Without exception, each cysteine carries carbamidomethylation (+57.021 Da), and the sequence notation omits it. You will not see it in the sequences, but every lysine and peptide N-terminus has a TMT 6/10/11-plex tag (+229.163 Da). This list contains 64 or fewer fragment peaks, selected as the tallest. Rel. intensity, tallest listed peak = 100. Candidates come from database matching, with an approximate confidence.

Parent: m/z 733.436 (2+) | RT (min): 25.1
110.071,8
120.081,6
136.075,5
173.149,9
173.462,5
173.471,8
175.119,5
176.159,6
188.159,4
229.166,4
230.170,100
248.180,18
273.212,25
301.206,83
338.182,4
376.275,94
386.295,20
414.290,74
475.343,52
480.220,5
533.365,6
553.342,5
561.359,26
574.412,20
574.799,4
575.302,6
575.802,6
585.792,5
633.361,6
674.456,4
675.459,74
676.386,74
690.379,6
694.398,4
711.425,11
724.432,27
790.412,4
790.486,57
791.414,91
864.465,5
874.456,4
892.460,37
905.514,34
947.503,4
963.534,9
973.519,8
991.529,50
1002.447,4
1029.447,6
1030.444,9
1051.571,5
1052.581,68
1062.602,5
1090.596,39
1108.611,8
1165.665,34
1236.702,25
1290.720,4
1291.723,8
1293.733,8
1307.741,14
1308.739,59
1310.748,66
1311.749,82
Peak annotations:
- y1 +K, 376.275
- y2 +V, 475.343
- y3 +V, 574.412
- y4 +T, 675.459
- y5 +D, 790.486
- y6 +D, 905.514
- y7 +F, 1052.581
- y8 +I, 1165.665
- b1 +A, 301.206
- b2 +I, 414.290
- b3 +F, 561.359
- b4 +D, 676.386
- b5 +D, 791.414
- b6 +T, 892.460
- b7 +V, 991.529
- b8 +V, 1090.596
- b6-H2O, 874.456
- b7-H2O, 973.519
- a1, 273.212
- a2, 386.295
- a3, 533.365
- a6, 864.465
- a7, 963.534
- a8, 1062.602
- precursor-H2O^2+, 724.432
- Imm-F, 120.081
- intact tag, 230.170
Ranked matches: {"AIFDDTVVK": "99%"}
Modifications: only the fixed ones | Formula: C62[13C]8H114N12[15N]2O19 | Theoretical neutral mass: 1464.8594 Da | Matched intensity: 72% | Source protein: Putative SCP160 protein (CTHT_0044100, G0S906) | Residues: 928-936 | Species: Chaetomium thermophilum | Observed mass: 1464.857 Da | Stretches of unproven order: none

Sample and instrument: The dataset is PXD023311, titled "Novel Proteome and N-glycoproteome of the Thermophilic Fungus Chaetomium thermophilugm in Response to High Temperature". Sample: Thermochaetoides thermophila. Experimental condition: strain: CGMCC 3.17990; material: mycelium; medium: CCM medium; time: 3 days growth; temperature: 30, 50 and 55 °C mixed in one TMT set; fraction: 18. The protease used was trypsin. The instrument was Q Exactive Plus, and the fragmentation method was HCD.